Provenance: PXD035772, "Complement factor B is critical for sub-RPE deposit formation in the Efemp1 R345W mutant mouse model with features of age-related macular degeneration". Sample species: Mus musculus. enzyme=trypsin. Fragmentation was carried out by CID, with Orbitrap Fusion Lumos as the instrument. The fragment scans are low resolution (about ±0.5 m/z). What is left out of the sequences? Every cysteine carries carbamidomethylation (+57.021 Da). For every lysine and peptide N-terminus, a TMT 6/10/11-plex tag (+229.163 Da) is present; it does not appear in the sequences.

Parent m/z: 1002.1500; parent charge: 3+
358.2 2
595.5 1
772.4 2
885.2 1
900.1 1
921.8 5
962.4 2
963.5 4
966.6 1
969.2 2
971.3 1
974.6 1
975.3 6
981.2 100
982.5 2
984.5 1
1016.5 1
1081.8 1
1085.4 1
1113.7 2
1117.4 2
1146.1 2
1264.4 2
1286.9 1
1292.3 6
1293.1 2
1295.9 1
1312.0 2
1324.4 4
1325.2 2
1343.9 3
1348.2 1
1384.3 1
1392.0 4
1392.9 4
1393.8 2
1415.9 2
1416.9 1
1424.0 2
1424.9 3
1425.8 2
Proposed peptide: unassigned
Neutral mass: 3003.428 Da